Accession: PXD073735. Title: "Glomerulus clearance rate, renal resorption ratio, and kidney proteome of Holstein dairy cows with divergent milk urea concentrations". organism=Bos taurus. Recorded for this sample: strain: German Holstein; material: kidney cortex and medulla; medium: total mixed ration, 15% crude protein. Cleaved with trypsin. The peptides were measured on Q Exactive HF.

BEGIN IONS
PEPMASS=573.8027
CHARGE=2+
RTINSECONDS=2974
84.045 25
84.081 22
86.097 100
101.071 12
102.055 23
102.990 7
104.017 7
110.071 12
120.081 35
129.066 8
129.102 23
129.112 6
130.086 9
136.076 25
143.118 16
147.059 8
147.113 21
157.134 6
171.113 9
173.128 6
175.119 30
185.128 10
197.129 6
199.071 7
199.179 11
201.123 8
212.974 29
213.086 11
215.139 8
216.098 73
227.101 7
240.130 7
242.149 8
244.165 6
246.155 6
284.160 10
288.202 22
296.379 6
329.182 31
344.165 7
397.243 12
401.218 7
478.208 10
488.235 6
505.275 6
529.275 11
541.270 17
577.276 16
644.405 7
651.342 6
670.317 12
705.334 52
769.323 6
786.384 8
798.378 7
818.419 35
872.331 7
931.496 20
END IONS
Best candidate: TNLLQVC[Propionamide]ER
Posterior probability: 99%
PTMs: propionamide on C7 | Molecular formula: C47H83N15O16S | Calculated mass: 1145.5863 Da | Precursor mass error: +4.0 ppm | Cleavages seen: 6 of 8 | Protein match: Vinculin (VCL, A0ABI0NNT6) | Location: 1094-1102 | Organism: Bos taurus | Precursor neutral mass: 1145.591 Da | Order not shown by the fragments: T1-N2, C7-E8
Fragment assignments: 175.12 (y(1)) | 478.21 (y(3)) | 577.28 (y(4)) | 705.33 (y(5)) | 818.42 (y(6)) | 931.50 (y(7)) | 216.10 (b(2)) | 329.18 (b(3)) | 344.17 (y(5)-H2O(2+)) | 199.07 (b(2)-NH3) | 242.15 (LQ internal) | 84.05 (immonium E-H2O) | 86.10 (immonium L/I) | 101.07 (immonium Q) | 102.06 (immonium E) | 129.11 (immonium R)